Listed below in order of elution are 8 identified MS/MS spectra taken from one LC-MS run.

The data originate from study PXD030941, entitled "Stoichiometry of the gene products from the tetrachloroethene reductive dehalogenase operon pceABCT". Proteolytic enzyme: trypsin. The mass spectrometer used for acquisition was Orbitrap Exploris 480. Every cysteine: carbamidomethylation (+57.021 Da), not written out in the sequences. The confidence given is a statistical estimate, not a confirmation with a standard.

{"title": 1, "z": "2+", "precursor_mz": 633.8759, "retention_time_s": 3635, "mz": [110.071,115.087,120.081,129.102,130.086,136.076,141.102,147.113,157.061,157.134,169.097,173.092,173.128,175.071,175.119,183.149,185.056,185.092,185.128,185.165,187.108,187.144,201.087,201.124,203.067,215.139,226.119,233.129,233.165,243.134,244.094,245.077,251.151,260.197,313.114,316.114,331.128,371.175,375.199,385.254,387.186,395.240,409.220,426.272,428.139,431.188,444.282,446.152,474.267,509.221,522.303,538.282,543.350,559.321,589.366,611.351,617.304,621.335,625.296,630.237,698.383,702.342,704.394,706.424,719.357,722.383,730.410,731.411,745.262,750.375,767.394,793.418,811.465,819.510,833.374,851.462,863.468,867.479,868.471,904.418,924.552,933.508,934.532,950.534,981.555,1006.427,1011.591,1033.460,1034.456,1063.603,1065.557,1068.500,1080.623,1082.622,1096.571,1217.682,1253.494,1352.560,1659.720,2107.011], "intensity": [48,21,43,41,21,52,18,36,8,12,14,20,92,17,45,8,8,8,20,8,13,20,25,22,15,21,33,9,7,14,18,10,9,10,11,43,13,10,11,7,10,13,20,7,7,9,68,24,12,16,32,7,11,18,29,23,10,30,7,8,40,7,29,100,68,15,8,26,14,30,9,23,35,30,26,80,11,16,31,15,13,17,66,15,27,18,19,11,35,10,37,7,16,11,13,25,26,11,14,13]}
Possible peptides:
* IAASLLSPEPIR (fairly high, 90%)
Ions assigned:
- 175.12: y1
- 385.25: y3
- 611.35: y5
- 698.38: y6
- 811.47: y7
- 924.55: y8
- 1011.59: y9
- 1082.62: y10
- 185.13: b2
- 157.13: a2

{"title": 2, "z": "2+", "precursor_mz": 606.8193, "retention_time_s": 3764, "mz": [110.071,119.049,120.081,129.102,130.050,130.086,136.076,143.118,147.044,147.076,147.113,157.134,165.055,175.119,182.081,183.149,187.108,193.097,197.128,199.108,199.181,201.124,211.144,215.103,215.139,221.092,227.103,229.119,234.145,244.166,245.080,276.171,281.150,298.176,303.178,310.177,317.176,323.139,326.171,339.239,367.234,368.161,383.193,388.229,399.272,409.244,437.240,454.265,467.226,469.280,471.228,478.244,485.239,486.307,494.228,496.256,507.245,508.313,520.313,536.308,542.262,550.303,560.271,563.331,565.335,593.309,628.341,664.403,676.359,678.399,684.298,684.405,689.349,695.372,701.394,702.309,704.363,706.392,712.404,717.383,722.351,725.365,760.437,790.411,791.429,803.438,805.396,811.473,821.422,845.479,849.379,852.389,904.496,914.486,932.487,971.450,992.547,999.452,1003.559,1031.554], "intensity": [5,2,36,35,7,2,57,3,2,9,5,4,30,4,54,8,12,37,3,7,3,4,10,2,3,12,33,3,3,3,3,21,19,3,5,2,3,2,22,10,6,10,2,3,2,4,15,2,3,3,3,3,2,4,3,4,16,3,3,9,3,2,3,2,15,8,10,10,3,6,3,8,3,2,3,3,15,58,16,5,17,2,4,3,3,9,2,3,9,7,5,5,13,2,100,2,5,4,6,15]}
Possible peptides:
* GYFKPLPEVY (high, 99%)
Ions assigned:
- 182.08: y1
- 281.15: y2
- 507.25: y4
- 717.38: y6
- 845.48: y7
- 992.55: y8
- 221.09: b2
- 368.16: b3
- 496.26: b4
- 593.31: b5
- 706.39: b6
- 932.49: b8
- 1031.55: b9
- 478.24: b4-H2O
- 914.49: b8-H2O
- 193.10: a2
- 678.40: a6
- 904.50: a8
- 1003.56: a9
- 183.15: int PL-CO
- 199.11: int PE-CO
- 201.12: int EV-CO
- 211.14: int PL
- 227.10: int PE
- 229.12: int EV
- 276.17: int FK
- 326.17: int PEV
- 339.24: int KPL
- 437.24: int PLPE
- 486.31: int FKPL
- 536.31: int PLPEV
- 120.08: Imm-F
- 136.08: Imm-Y

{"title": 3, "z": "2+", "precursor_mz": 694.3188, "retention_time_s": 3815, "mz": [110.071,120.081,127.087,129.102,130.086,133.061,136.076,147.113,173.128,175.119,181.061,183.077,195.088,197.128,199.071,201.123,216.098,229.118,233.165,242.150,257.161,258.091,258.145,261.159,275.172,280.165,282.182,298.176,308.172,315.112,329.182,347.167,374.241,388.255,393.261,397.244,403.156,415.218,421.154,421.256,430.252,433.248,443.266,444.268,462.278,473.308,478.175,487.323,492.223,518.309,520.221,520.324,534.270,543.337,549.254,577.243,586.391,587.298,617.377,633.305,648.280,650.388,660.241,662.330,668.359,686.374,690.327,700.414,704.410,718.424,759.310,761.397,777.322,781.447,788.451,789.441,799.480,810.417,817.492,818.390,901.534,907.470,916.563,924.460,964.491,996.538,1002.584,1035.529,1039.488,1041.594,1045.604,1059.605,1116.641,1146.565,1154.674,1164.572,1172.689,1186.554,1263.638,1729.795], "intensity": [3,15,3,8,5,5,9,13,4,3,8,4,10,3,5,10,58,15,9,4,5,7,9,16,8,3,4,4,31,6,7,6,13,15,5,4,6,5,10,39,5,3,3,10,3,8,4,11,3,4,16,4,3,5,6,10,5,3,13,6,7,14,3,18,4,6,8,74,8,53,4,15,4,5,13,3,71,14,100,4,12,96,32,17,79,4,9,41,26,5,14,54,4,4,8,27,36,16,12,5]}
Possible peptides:
* NSFDYVQDMIR (fairly high, 90%)
Ions assigned:
- 175.12: y1
- 534.27: y4
- 662.33: y5
- 761.40: y6
- 924.46: y7
- 1039.49: y8
- 1186.55: y9
- 120.08: Imm-F
- 136.08: Imm-Y

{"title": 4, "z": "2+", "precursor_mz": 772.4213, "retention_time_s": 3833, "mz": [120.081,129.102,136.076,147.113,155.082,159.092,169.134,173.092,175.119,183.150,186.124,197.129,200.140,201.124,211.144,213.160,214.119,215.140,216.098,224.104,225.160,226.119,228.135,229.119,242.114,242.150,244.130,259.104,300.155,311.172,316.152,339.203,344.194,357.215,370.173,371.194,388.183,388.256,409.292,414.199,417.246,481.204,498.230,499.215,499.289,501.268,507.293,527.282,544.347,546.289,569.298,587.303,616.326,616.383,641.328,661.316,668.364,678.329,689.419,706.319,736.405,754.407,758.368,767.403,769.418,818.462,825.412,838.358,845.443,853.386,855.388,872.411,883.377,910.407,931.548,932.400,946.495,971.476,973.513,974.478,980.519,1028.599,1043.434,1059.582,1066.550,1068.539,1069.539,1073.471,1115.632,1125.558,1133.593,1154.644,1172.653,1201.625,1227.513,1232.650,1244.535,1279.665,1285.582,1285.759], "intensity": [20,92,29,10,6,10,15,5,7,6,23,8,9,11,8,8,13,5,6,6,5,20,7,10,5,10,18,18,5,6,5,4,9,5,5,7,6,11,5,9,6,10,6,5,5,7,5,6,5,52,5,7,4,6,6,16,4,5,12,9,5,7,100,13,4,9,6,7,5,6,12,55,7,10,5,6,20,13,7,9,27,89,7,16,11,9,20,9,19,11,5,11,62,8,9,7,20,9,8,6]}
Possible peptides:
* GSNLGSPLESTIGALK (high, 99%)
Ions assigned:
- 147.11: y1
- 388.26: y4
- 689.42: y7
- 818.46: y8
- 931.55: y9
- 1028.60: y10
- 1115.63: y11
- 1172.65: y12
- 259.10: b3
- 129.10: y1-H2O
- 1154.64: y12-H2O
- 498.23: b6-H2O
- 499.22: b6-NH3

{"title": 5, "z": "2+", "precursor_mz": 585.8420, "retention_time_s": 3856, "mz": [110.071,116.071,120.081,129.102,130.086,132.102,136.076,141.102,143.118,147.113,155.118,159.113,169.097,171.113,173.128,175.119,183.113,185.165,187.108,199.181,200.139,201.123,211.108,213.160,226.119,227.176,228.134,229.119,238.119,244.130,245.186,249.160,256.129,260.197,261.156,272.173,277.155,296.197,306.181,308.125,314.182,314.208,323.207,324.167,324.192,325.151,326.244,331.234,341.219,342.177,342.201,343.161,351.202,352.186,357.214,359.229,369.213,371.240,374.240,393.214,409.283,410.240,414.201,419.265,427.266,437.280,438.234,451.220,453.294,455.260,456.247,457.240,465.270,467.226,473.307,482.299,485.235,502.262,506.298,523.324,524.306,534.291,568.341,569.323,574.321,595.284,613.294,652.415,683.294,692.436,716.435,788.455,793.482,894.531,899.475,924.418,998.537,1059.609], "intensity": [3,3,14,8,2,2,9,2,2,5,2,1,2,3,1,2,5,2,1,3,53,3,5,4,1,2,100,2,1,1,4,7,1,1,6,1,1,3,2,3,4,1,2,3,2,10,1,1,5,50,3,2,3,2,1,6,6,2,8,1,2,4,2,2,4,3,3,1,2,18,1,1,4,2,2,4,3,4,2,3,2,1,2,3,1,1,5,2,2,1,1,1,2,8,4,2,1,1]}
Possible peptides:
* YITTTFIALK (fairly high, 90%)
Ions assigned:
- 147.11: y1
- 260.20: y2
- 331.23: y3
- 296.20: y5²⁺
- 692.44: y6
- 793.48: y7
- 894.53: y8
- 277.16: b2
- 129.10: y1-H2O
- 130.09: y1-NH3
- 314.21: y3-NH3
- 249.16: a2
- 120.08: Imm-F
- 136.08: Imm-Y

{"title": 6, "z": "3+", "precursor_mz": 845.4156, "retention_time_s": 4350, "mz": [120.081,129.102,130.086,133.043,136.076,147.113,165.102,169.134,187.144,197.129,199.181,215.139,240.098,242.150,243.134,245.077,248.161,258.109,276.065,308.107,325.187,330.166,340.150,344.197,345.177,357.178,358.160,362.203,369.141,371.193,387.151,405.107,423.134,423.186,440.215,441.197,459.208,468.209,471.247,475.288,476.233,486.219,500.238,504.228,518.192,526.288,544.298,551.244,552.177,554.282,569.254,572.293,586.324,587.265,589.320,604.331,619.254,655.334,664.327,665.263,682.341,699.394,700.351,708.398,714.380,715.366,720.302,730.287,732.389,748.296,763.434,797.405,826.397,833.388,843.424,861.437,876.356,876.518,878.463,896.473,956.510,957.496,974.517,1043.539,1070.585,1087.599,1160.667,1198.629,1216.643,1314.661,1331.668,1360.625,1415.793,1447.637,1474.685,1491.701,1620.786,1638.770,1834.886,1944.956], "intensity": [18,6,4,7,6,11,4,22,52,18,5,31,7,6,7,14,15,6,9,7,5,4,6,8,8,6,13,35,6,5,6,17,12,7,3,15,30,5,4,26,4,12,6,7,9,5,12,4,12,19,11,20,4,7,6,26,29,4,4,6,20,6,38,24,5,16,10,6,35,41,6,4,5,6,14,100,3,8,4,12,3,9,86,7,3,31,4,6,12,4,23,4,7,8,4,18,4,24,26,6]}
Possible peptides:
* TIEDLQPVFCDELIEQELNTK (high, 99%)
Ions assigned:
- 147.11: y1
- 248.16: y2
- 362.20: y3
- 475.29: y4
- 604.33: y5
- 732.39: y6
- 861.44: y7
- 974.52: y8
- 1087.60: y9
- 544.30: y9²⁺
- 1216.64: y10
- 1331.67: y11
- 1491.70: y12
- 1638.77: y13
- 1834.89: y15
- 215.14: b2
- 459.21: b4
- 572.29: b5
- 700.35: b6
- 797.41: b7
- 896.47: b8
- 1043.54: b9
- 1447.64: b12
- 129.10: y1-H2O
- 130.09: y1-NH3
- 344.20: y3-H2O
- 345.18: y3-NH3
- 586.32: y5-H2O
- 714.38: y6-H2O
- 715.37: y6-NH3
- 843.42: y7-H2O
- 956.51: y8-H2O
- 957.50: y8-NH3
- 1198.63: y10-H2O
- 1474.69: y12-NH3
- 197.13: b2-H2O
- 441.20: b4-H2O
- 554.28: b5-H2O
- 682.34: b6-H2O
- 878.46: b8-H2O
- 187.14: a2
- 240.10: int EQ-H2O
- 242.15: int LQ
- 243.13: int IE
- 245.08: int ED
- 258.11: int EQ
- 276.07: int CD
- 308.11: int FC
- 325.19: int QPV
- 340.15: int IED-H2O
- 357.18: int DLQ
- 358.16: int IED
- 369.14: int EQE-H2O
- 371.19: int IEQ
- 387.15: int EQE
- 405.11: int CDE
- 423.13: int FCD
- 471.25: int IEDL
- 486.22: int EDLQ
- 500.24: int IEQE
- 504.23: int PVFC
- 518.19: int CDEL
- 552.18: int FCDE
- 619.25: int PVFCD
- 748.30: int PVFCDE
- 120.08: Imm-F
- 133.04: Imm-C(cam)

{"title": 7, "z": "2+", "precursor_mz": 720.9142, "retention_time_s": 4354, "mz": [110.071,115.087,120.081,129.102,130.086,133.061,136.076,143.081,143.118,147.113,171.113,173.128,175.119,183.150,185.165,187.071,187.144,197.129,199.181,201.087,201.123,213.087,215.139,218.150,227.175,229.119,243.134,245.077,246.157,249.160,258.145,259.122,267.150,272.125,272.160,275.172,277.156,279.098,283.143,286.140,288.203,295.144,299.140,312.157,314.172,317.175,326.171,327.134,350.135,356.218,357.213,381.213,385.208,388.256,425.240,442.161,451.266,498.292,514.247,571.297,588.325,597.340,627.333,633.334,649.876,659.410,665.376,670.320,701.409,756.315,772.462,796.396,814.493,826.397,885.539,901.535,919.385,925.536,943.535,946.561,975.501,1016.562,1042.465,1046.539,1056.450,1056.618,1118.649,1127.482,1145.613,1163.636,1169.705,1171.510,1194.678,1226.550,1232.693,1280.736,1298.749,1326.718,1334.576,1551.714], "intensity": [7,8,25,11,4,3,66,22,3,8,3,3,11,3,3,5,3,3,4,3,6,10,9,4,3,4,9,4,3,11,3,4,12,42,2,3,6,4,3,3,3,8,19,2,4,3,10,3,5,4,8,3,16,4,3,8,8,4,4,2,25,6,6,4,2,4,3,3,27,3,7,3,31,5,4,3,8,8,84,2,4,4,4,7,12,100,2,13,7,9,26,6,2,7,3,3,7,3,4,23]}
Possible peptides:
* AAEIIEILHYLR (high, 99%)
Ions assigned:
- 175.12: y1
- 288.20: y2
- 451.27: y3
- 588.33: y4
- 701.41: y5
- 814.49: y6
- 943.54: y7
- 1056.62: y8
- 1169.71: y9
- 1298.75: y10
- 649.88: y10²⁺
- 143.08: b2
- 272.13: b3
- 385.21: b4
- 498.29: b5
- 627.33: b6
- 571.30: y4-NH3
- 1280.74: y10-H2O
- 115.09: a2
- 357.21: a4
- 199.18: int II-CO
- 201.09: int AE
- 215.14: int EI-CO
- 227.18: int II
- 243.13: int EI
- 249.16: int YL-CO
- 277.16: int YL
- 314.17: int AEI
- 356.22: int EII
- 110.07: Imm-H
- 136.08: Imm-Y

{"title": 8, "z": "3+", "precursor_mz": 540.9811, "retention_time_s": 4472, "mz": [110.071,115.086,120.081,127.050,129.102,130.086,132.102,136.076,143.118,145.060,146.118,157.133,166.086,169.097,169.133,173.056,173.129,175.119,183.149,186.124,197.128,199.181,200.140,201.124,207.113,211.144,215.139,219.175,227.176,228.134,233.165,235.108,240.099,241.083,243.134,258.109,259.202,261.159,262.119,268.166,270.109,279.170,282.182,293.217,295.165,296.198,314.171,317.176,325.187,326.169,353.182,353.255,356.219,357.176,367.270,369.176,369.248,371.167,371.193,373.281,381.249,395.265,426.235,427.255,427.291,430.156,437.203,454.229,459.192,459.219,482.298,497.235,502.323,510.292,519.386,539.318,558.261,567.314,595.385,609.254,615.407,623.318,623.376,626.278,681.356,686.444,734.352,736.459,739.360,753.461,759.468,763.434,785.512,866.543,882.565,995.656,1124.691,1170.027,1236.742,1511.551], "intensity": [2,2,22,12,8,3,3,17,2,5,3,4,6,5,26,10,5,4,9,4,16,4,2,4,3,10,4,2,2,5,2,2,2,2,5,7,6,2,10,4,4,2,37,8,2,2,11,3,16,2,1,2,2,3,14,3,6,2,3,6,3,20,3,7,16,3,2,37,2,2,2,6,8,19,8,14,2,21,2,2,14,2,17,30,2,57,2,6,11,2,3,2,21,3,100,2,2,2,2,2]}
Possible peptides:
* GDPVQEIPVALEILK (high, 99%)
Ions assigned:
- 373.28: y3
- 502.32: y4
- 615.41: y5
- 686.44: y6
- 785.51: y7
- 882.57: y8
- 995.66: y9
- 1124.69: y10
- 173.06: b2
- 270.11: b3
- 369.18: b4
- 497.24: b5
- 626.28: b6
- 739.36: b7
- 129.10: y1-H2O
- 130.09: y1-NH3
- 609.25: b6-NH3
- 145.06: a2
- 268.17: int PVA
- 314.17: int ALE
- 325.19: int PVQ
- 353.18: int QEI-H2O
- 356.22: int LEI
- 357.18: int VQE
- 371.19: int QEI
- 381.25: int IPVA
- 427.26: int ALEI
- 454.23: int PVQE
- 510.29: int PVALE
- 567.31: int PVQEI
- 623.38: int PVALEI